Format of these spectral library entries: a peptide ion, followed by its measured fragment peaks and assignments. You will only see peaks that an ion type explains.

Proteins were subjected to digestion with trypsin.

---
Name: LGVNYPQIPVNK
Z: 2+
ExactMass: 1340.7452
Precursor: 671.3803
Mz: [457.2770, 795.4719, 261.1557, 339.2029, 136.0757, 226.1184, 129.1024, 214.1187, 271.1395, 171.1129, 502.2668, 250.1193, 570.3611, 311.1709, 278.1138, 958.5283, 547.2921, 270.1824, 244.1277, 147.1130, 440.2527, 384.2246, 157.0973, 130.0864, 360.2246, 197.1286, 101.0712, 519.2938, 143.1181, 169.1338]
int: [1.000, 0.521, 0.307, 0.295, 0.272, 0.253, 0.207, 0.136, 0.129, 0.127, 0.125, 0.119, 0.107, 0.095, 0.086, 0.086, 0.073, 0.071, 0.071, 0.067, 0.066, 0.063, 0.062, 0.061, 0.056, 0.045, 0.045, 0.043, 0.041, 0.041]
ann: ["y4", "y7", "y2", "int(PQI)", "Y immonium", "int(PQ)", "y1-H2O", "int(VN)", "int(GVN)", "b2", "int(YPQI)", "int(NY-CO)", "y5", "int(PVN)", "int(NY)", "y8", "b5", "b3", "y2-NH3", "y1", "y4-NH3", "b4", "int(GV)", "y1-NH3", "y3", "int(PV)", "Q immonium", "a5", "a2", "int(PV-CO)"]
Match confidence: firm, 99%

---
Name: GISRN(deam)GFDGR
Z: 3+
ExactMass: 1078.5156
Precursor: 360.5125
Mz: [86.0965, 143.1180, 232.1404, 455.2121, 551.2570, 120.0809, 158.0924, 347.1679, 244.1409, 666.2832, 171.1127, 175.1193, 112.0870, 215.1142, 648.2751]
int: [1.000, 0.648, 0.389, 0.308, 0.149, 0.084, 0.080, 0.077, 0.066, 0.055, 0.049, 0.045, 0.034, 0.034, 0.024]
ann: ["L/I immonium", "a2", "y2", "y8^2", "y5", "F immonium", "y1-NH3", "y3", "int(SR)", "y6", "b2", "y1", "R-NH3 immonium", "y2-NH3", "y6-H2O"]
Match confidence: firm, 99%